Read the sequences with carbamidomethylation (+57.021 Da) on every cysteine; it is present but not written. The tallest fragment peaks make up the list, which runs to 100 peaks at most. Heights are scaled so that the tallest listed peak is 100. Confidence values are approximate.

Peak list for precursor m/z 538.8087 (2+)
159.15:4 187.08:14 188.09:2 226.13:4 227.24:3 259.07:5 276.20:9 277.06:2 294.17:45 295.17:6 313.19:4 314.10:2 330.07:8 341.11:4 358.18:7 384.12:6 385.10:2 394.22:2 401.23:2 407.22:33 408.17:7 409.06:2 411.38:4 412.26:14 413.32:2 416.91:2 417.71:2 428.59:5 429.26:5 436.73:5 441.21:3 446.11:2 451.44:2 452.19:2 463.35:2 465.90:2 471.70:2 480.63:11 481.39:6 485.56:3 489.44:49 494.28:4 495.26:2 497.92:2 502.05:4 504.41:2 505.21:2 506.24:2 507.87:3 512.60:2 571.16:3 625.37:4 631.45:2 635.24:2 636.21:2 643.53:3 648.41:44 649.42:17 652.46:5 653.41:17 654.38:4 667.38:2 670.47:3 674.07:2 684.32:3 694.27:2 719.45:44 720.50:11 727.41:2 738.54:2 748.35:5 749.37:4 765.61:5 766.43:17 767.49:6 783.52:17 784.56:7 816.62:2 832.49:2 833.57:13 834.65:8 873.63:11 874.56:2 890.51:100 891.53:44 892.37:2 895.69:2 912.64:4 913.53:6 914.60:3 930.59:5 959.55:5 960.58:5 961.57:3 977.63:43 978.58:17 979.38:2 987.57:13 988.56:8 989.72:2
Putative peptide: VSGNAQIIFK (0.99)
Mods: none; Calculated monoisotopic mass: 1075.6026 Da; Mass error: +0.2 ppm; Matched intensity: 74%; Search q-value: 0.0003; Protein: lipoate--protein ligase (FEF30_01705, A0ABD4SXF0); Measured neutral mass: 1075.603 Da
Annotation: a2+ = 159.15; b2+ = 187.08; b3-H2O+ = 226.13; y2-H2O+ = 276.20; y2+ = 294.17; a4+ = 330.07; b4-NH3+ = 341.11; b4+ = 358.18; a5+ = 401.23; y3+ = 407.22; y3+ isotope = 408.17; b5-NH3+ = 412.26; b5-NH3+ isotope = 413.32; b5+ = 429.26; y9++ = 489.44; y5+ = 648.41; y5+ isotope = 649.42; b7-NH3+ = 653.41; b7-NH3+ isotope = 654.38; b7+ = 670.47; y6+ = 719.45; y6+ isotope = 720.50; b8-NH3+ = 766.43; b8-NH3+ isotope = 767.49; b8+ = 783.52; b8+ isotope = 784.56; y7+ = 833.57; y7+ isotope = 834.65; y8+ = 890.51; y8+ isotope = 891.53; b9-NH3+ = 913.53; b9-NH3+ isotope = 914.60; b9+ = 930.59; y9-H2O+ = 959.55; y9+ = 977.63; y9+ isotope = 978.58

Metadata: Organisms in this study: Mesomycoplasma hyopneumoniae 232 and Mycoplasma feriruminatoris. Protease for the digest: trypsin. Spectra were recorded on LTQ Orbitrap Velos using CID fragmentation. MS2 resolution: low (0.5 m/z tolerance).